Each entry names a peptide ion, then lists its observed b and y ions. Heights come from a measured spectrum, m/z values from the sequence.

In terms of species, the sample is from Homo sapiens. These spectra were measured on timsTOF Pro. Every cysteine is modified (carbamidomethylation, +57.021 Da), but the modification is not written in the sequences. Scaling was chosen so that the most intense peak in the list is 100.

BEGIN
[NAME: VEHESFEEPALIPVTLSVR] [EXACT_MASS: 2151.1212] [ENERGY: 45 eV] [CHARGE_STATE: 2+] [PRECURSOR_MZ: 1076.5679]
[366.177,51] (b3)
[495.220,28] (b4)
[582.252,35] (b5)
[674.420,9] (y6)
[729.320,54] (b6)
[771.472,73] (y7)
[858.363,10] (b7)
[884.556,45] (y8)
[987.405,41] (b8)
[997.640,33] (y9)
[1068.678,25] (y10)
[1155.495,26] (b10)
[1165.730,100] (y11)
[1268.579,33] (b11)
[1381.663,44] (b12)
[1423.816,32] (y13)
END

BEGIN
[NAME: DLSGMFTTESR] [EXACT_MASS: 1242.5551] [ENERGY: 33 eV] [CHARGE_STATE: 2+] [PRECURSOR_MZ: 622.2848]
[391.194,61] (y3)
[740.357,100] (y6)
[871.398,30] (y7)
[928.419,38] (y8)
[1015.451,45] (y9)
END

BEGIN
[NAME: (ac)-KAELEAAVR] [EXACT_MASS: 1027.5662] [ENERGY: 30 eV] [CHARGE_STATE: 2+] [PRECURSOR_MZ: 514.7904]
[242.150,87] (b2)
[371.193,79] (b3)
[416.262,83] (y4)
[545.304,99] (y5)
[658.388,100] (y6)
[684.356,87] (b6)
[787.431,97] (y7)
END

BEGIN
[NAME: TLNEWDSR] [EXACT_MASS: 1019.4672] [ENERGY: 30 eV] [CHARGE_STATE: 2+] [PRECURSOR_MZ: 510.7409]
[262.151,42] (y2)
[329.182,46] (b3)
[377.178,34] (y3)
[563.257,11] (y4)
[692.300,23] (y5)
[806.343,100] (y6)
[919.427,15] (y7)
END

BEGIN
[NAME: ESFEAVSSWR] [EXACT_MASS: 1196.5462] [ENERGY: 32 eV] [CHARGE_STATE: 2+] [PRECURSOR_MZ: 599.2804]
[364.150,41] (b3)
[535.262,89] (y4)
[634.331,35] (y5)
[705.368,100] (y6)
[834.410,89] (y7)
[981.479,23] (y8)
[1068.511,36] (y9)
END

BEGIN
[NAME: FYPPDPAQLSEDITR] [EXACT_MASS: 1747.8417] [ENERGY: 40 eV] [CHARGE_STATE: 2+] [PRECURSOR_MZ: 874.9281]
[389.251,73] (y3)
[720.352,96] (y6)
[833.436,100] (y7)
[961.495,82] (y8)
[1129.585,97] (y10)
[1341.664,65] (y12)
[1438.717,56] (y13)
END

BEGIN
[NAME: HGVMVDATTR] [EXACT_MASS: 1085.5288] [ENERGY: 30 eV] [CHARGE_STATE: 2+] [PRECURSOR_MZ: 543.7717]
[425.197,91] (b4)
[448.251,62] (y4)
[524.265,45] (b5)
[563.278,83] (y5)
[639.292,55] (b6)
[662.347,100] (y6)
[710.329,82] (b7)
[793.387,67] (y7)
[811.377,42] (b8)
[892.456,100] (y8)
[949.477,60] (y9)
END

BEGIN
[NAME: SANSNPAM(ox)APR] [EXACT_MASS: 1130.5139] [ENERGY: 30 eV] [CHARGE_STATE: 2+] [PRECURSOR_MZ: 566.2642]
[272.172,77] (y2)
[343.209,65] (y3)
[490.244,79] (y4)
[561.281,79] (y5)
[642.284,59] (b7)
[658.334,49] (y6)
[772.377,100] (y7)
[859.409,46] (y8)
[860.357,57] (b9)
[957.409,37] (b10)
[973.452,42] (y9)
END

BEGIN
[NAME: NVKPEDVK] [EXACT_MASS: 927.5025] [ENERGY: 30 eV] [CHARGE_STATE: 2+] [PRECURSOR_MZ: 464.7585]
[246.181,53] (y2)
[361.208,58] (y3)
[490.251,48] (y4)
[587.304,100] (y5)
[683.336,17] (b6)
[715.398,72] (y6)
[814.467,20] (y7)
END

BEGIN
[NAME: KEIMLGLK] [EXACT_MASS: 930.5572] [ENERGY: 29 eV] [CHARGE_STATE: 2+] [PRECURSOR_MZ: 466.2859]
[260.197,43] (y2)
[317.218,52] (y3)
[371.229,65] (b3)
[430.302,47] (y4)
[502.269,56] (b4)
[561.343,100] (y5)
[615.353,20] (b5)
[672.375,42] (b6)
[674.427,70] (y6)
[785.459,13] (b7)
[803.470,30] (y7)
END

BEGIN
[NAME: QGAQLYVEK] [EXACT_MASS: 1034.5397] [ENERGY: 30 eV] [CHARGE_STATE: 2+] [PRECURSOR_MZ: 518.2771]
[257.124,55] (b3)
[276.155,21] (y2)
[538.287,100] (y4)
[651.371,35] (y5)
[779.430,22] (y6)
[850.467,40] (y7)
[889.441,13] (b8)
[907.488,7] (y8)
END